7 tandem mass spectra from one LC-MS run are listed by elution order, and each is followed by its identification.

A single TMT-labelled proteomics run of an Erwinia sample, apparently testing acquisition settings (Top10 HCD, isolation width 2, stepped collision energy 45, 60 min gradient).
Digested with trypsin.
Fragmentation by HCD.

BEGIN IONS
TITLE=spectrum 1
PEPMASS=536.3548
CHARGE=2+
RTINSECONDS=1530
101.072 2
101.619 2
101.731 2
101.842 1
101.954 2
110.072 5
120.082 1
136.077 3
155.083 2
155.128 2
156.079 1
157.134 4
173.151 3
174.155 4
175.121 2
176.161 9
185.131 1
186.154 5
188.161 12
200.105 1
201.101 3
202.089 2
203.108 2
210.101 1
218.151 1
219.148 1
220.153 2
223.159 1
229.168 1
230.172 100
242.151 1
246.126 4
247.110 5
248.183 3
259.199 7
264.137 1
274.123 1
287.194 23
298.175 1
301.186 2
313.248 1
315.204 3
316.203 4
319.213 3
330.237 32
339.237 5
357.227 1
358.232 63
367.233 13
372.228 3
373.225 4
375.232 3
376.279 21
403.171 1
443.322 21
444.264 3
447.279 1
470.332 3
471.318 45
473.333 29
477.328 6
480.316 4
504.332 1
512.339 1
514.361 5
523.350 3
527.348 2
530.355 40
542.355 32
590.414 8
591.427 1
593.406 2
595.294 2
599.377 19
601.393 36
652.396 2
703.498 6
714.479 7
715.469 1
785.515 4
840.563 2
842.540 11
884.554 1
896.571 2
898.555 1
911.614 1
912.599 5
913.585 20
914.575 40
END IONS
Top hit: (+229.16)-GAIAGPK(+229.16), 0.99
PTMs: a TMT 6/10/11-plex tag on the N-terminus and a TMT 6/10/11-plex tag on K7 | Precursor mass error: +9.0 ppm | Intensity explained: 66% | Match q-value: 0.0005 | Neutral mass: 1070.695 Da
Assignments:
mz,ion
230.172,tag ion
358.232,b2
471.318,b3
530.355,y3
601.393,y4
542.355,b4
330.237,a2
473.333,y2
287.194,b1
376.279,y1
443.322,a3
599.377,b5
714.479,y5
259.199,a1
514.361,a4
157.134,internal AI-CO
785.515,y6
155.083,internal GP
527.348,precursor-H2O++
185.131,internal AI
242.151,internal IAG

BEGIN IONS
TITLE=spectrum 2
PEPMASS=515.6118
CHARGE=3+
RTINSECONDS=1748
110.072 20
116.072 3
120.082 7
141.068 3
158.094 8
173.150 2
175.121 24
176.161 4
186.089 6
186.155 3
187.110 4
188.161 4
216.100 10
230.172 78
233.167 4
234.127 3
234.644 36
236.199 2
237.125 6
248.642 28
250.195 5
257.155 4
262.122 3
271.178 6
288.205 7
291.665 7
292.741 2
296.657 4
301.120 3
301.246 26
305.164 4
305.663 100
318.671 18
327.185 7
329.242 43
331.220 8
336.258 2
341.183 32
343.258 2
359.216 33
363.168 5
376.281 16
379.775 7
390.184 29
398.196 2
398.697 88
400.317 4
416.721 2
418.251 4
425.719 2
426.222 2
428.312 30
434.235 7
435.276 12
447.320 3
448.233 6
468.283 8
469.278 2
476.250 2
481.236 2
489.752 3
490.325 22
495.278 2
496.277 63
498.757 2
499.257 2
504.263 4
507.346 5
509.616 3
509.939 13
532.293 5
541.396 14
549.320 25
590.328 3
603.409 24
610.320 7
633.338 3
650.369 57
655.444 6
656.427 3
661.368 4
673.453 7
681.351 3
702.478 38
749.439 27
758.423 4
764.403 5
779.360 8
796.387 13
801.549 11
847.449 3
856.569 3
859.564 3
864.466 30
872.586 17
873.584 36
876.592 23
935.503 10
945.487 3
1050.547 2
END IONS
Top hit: (+229.16)-EHNADVTNFIR, 0.99
PTMs: a TMT 6/10/11-plex tag on the N-terminus | Precursor mass error: +12.3 ppm | Intensity explained: 60% | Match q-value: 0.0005 | Neutral mass: 1543.814 Da
Assignments:
mz,ion
305.663,b3++
398.697,b5++
230.172,tag ion
496.277,b2
650.369,y5
359.216,b1
341.183,b4++
864.466,y7
390.184,b5-NH3++
248.642,b2++
749.439,y6
549.320,y4
175.121,y1
110.072,Imm-H
509.939,precursor-NH3+++
796.387,b5
435.276,y3
935.503,y8
216.100,internal TN
468.283,a2
331.220,a1
779.360,b5-NH3
158.094,y1-NH3
120.082,Imm-F
288.205,y2
610.320,b3
186.089,internal NA
271.178,y2-NH3
448.233,b6++
363.168,internal TNF
532.293,y4-NH3
296.657,b3-H2O++
418.251,y3-NH3
262.122,internal NF
234.127,internal NF-CO
489.752,b7-H2O++
633.338,y5-NH3
301.120,internal NAD
499.257,b7++ 13C
498.757,b7++

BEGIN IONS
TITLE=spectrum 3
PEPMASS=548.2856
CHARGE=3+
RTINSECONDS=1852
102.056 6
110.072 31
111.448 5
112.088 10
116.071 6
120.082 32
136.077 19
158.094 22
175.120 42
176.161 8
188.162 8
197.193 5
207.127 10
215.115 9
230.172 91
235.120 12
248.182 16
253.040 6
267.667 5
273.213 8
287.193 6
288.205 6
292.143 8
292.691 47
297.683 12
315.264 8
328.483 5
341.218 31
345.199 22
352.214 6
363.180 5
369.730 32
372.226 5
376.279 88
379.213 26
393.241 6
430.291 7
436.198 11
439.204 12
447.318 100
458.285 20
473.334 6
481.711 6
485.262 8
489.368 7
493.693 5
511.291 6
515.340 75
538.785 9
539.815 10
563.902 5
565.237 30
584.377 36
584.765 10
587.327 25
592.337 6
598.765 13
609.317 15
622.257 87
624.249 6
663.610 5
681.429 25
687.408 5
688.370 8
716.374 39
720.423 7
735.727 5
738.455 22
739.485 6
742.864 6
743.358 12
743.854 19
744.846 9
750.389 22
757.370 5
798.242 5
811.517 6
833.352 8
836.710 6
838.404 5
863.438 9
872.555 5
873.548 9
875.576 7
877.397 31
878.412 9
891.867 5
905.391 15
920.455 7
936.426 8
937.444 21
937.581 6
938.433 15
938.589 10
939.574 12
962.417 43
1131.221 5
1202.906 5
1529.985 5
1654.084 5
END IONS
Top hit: [+229.1629]-GC[+45.9877]EGPWGPHAK[+229.1629], 0.90
Neutral mass: 1641.835 Da
Assignments:
mz,ion
447.318,y2
230.172,tag ion
376.279,y1
622.257,b4
292.691,y3++
962.417,b7
584.377,y3
369.730,y5++
110.072,Imm-H
877.397,a6
341.218,y4++
565.237,b3
681.429,y4
738.455,y5
905.391,b6
598.765,b9++
436.198,b2
539.815,y8++
292.143,internal GPH
430.291,y2-NH3
287.193,b1
102.056,Imm-E
511.291,y7++
363.180,internal GPHA

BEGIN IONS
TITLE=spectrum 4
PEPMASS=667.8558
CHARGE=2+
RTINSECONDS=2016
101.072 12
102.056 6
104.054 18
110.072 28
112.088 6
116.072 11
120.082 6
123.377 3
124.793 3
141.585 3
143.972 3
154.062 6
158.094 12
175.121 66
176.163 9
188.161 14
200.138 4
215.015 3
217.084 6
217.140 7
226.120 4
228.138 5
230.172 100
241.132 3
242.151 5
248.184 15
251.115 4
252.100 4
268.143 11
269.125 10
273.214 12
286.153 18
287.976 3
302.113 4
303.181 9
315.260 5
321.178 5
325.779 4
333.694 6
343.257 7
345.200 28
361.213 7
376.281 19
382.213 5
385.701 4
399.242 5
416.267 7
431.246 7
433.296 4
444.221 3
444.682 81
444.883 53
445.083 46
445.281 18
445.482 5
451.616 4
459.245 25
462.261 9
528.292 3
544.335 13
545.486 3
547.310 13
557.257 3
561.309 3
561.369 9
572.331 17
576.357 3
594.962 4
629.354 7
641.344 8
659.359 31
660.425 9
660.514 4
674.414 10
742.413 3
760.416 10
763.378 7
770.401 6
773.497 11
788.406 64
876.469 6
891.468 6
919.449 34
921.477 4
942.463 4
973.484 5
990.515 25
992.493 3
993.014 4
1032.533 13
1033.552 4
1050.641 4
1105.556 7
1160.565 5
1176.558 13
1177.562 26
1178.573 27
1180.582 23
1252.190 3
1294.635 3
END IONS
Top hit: (+229.16)-DNLSEMLQR, 0.99
PTMs: a TMT 6/10/11-plex tag on the N-terminus | Precursor mass error: +8.1 ppm | Intensity explained: 46% | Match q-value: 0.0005 | Neutral mass: 1333.697 Da
Assignments:
mz,ion
230.172,tag ion
175.121,y1
788.406,b5
919.449,b6
659.359,b4
345.200,b1
990.515,y8
459.245,b2
104.054,Imm-M
286.153,y2-NH3
572.331,b3
544.335,a3
1032.533,b7
547.310,y4
158.094,y1-NH3
101.072,Imm-Q
760.416,a5
303.181,y2
641.344,b4-H2O
763.378,y6
416.267,y3
431.246,a2
876.469,y7
112.088,Imm-R-NH3
770.401,b5-H2O
102.056,Imm-E
399.242,y3-NH3
973.484,y8-NH3

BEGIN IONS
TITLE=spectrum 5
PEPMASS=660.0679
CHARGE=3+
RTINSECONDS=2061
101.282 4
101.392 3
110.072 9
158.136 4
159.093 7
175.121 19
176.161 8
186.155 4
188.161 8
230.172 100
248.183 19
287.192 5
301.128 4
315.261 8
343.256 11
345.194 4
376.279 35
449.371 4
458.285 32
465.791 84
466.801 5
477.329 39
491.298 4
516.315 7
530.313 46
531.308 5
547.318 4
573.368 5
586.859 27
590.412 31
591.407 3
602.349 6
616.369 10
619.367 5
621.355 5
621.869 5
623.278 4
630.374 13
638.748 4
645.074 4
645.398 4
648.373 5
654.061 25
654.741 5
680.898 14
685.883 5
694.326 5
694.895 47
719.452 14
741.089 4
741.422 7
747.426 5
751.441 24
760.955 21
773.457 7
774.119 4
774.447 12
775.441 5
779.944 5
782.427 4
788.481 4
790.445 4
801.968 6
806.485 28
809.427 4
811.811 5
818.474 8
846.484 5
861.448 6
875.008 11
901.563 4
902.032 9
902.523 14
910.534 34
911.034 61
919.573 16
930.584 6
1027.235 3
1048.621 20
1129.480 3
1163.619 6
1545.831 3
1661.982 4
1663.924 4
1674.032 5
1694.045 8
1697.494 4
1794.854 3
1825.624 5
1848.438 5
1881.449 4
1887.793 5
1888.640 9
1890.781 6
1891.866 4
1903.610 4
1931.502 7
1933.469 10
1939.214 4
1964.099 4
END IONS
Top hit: (+229.16)-LDK(+229.16)DELSEITK(+229.16), 0.99
PTMs: a TMT 6/10/11-plex tag on the N-terminus, a TMT 6/10/11-plex tag on K3 and a TMT 6/10/11-plex tag on K11 | Precursor mass error: +10.9 ppm | Intensity explained: 57% | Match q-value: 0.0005 | Neutral mass: 1977.182 Da
Assignments:
mz,ion
230.172,tag ion
465.791,b4++
694.895,b8++
530.313,b5++
477.329,y2
376.279,y1
458.285,b2
590.412,y3
806.485,y5
586.859,b6++
654.061,precursor-H2O+++
751.441,b9++
760.955,y9++
1048.621,y7
919.573,y6
719.452,y4
630.374,b7++
343.256,b1
315.261,a1
818.474,y10++
801.968,b10++
930.584,b4
621.355,b7-H2O++
287.192,y3-NH3++
621.869,b7-NH3++
685.883,b8-H2O++
901.563,y6-H2O
788.481,y5-H2O

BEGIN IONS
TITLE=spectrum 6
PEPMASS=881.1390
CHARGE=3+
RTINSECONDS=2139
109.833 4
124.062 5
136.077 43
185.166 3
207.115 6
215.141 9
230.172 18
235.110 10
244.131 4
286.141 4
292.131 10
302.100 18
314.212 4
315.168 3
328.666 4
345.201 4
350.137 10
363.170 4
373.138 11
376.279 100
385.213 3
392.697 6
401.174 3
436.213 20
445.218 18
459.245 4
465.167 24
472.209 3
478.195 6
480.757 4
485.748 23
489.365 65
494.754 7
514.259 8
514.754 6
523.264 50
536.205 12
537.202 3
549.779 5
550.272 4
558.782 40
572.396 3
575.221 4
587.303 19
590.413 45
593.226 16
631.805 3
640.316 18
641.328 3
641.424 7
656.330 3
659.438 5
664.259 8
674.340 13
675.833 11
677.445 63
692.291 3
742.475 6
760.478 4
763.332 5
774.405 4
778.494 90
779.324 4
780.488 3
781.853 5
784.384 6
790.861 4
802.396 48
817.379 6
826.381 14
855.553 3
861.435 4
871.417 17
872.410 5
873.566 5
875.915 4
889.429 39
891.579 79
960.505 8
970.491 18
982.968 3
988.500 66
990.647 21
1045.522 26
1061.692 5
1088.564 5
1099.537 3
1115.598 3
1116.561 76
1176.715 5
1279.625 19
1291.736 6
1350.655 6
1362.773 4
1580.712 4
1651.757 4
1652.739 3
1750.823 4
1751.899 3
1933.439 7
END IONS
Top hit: (+229.16)-DNQSQSVGAYADDAVITSTIK(+229.16), 0.99
PTMs: a TMT 6/10/11-plex tag on the N-terminus and a TMT 6/10/11-plex tag on K21 | Precursor mass error: +11.5 ppm | Intensity explained: 74% | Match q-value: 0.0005 | Neutral mass: 2640.395 Da
Assignments:
mz,ion
376.279,y1
778.494,y5
891.579,y6
1116.561,b9
988.500,b7
489.365,y2
677.445,y4
802.396,b5
590.413,y3
136.077,Imm-Y
889.429,b6
1045.522,b8
465.167,internal YADD
990.647,y7
1279.625,b10
587.303,b3
970.491,b7-H2O
302.100,internal ADD
230.172,tag ion
871.417,b6-H2O
674.340,b4
373.138,internal ADDA
350.137,internal YAD
292.131,internal GAY
235.110,internal AY
215.141,internal IT
960.505,a7
1291.736,y10
784.384,b5-H2O
1350.655,b11
207.115,internal AY-CO
873.566,y6-H2O
1088.564,a9
872.410,b6-NH3
1061.692,y8
1176.715,y9
659.438,y4-H2O
244.131,internal SVG
363.170,internal GAYA
345.201,b1
459.245,b2
314.212,internal VIT
774.405,a5
1651.757,b14
1580.712,b13
760.478,y5-H2O
861.435,a6
286.141,internal DAV
1362.773,y11
1750.823,b15
1099.537,b9-NH3
315.168,internal QSV
656.330,b4-H2O

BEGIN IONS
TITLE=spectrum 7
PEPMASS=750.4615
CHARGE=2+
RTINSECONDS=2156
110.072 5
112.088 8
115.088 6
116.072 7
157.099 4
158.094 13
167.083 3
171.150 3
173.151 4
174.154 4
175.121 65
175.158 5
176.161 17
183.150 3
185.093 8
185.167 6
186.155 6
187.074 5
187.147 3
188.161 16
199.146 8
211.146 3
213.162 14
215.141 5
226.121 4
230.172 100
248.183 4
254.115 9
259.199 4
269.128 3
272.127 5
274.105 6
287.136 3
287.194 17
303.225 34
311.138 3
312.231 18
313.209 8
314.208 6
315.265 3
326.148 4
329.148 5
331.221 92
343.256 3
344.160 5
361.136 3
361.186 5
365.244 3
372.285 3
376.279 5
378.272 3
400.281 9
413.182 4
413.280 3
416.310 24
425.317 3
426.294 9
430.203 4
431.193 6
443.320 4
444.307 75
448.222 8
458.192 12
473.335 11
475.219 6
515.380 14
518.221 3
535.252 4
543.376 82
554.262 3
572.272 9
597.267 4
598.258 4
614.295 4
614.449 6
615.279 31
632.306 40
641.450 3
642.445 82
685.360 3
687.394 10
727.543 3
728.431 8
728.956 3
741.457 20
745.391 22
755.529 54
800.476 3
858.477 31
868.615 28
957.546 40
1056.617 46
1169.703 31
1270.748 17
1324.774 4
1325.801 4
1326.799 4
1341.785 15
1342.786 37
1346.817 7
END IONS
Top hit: (+229.16)-TIVVILPSSGER, 0.99
PTMs: a TMT 6/10/11-plex tag on the N-terminus | Precursor mass error: +10.8 ppm | Intensity explained: 77% | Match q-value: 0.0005 | Neutral mass: 1498.908 Da
Assignments:
mz,ion
230.172,tag ion
331.221,b1
543.376,b3
642.445,b4
444.307,b2
175.121,y1
755.529,b5
1056.617,y10
632.306,y6
957.546,y9
303.225,a1
1169.703,y11
615.279,y6-NH3
858.477,y8
868.615,b6
416.310,a2
745.391,y7
741.457,precursor-H2O++
312.231,internal IVV
213.162,internal IV
515.380,a3
158.094,y1-NH3
458.192,internal PSSGE
254.115,internal PSS-H2O
426.294,b2-H2O
199.146,internal VV
112.088,Imm-R-NH3
448.222,y4
185.093,internal PS
431.193,y4-NH3
185.167,internal IV-CO
614.449,a4
274.105,internal SGE
361.186,y3
329.148,internal PSSG
187.074,internal GE
344.160,y3-NH3
272.127,internal PSS
1326.799,b11 13C
1325.801,b11
157.099,internal PS-CO
614.295,y6-H2O
535.252,y5
425.317,internal IVVI
287.136,y2-NH3
518.221,y5-NH3
211.146,internal LP
171.150,internal VV-CO
361.136,internal SSGE
167.083,internal PS-H2O
183.150,internal LP-CO